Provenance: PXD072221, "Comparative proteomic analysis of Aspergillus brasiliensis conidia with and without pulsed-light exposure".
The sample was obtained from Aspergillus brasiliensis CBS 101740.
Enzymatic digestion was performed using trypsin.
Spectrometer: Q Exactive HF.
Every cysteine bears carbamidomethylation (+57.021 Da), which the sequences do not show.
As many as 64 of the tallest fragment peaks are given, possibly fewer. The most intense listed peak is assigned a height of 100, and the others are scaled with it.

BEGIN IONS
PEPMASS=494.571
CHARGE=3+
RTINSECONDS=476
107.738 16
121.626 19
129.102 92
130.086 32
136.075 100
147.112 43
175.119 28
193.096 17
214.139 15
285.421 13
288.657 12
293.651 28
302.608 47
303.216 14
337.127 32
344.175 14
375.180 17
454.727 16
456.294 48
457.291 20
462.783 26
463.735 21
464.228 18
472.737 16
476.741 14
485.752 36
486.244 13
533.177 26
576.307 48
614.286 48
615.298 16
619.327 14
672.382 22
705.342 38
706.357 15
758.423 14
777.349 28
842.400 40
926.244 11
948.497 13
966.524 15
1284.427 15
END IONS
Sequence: DGGRDLYEGTDRK 0.90
Molecular formula: C60H96N20O24 | Monoisotopic mass: 1480.6906 Da | Bonds covered: 5 of 12 | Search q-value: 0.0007 | Organism: Aspergillus brasiliensis | Measured neutral mass: 1480.691 Da | Order not fixed by the main ion series: D1-L6, G9-D11
Assigned peaks: 129.102 -> y1-H2O+, 130.086 -> y1-NH3+, 136.075 -> imm(Y), 147.112 -> y1+, 288.657 -> y5++, 303.216 -> y2+, 344.175 -> y6-H2O++, 576.307 -> y5+, 614.286 -> b6+, 777.349 -> b7+